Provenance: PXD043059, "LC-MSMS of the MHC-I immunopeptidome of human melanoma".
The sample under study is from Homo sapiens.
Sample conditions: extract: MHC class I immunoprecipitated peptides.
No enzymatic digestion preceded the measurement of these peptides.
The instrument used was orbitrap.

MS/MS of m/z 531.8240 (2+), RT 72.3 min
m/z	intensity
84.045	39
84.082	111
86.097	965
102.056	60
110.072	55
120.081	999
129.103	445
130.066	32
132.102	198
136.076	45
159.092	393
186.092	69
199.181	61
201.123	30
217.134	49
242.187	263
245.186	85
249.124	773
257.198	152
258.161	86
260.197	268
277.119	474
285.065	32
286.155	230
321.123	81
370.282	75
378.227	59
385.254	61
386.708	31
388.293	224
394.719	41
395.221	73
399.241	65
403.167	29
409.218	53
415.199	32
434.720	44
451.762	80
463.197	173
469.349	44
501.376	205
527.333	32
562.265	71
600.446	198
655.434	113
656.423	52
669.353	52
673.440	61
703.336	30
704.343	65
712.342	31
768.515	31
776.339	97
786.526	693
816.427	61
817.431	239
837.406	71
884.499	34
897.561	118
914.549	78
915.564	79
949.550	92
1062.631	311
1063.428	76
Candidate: FEWVIKKI
Estimated probability: 99%
Elemental formula: C54H83N11O11 | Calculated monoisotopic mass: 1061.6274 Da | Mass error: +5.7 ppm | Protein match: Unconventional myosin-X (MYO10, Q9HD67) | Taxon: Homo sapiens | Measured neutral mass: 1061.633 Da
Explained peaks:
132.102: y1+
260.197: y2+
388.293: y3+
501.376: y4+
600.446: y5+
786.526: y6+
915.564: y7+
277.119: b2+
463.197: b3+
562.265: b4+
242.187: y2-H2O+
370.282: y3-H2O+
385.254: y6-NH3++
897.561: y7-H2O+
249.124: a2+
1062.631: precursor+
257.198: int. KK
258.161: int. WV-CO
286.155: int. WV
399.241: int. WVI
415.199: int. EWV
469.349: int. VIKK
527.333: int. WVIK
84.045: imm E-H2O
84.082: imm K-NH3
86.097: imm L/I
102.056: imm E
120.081: imm F
159.092: imm W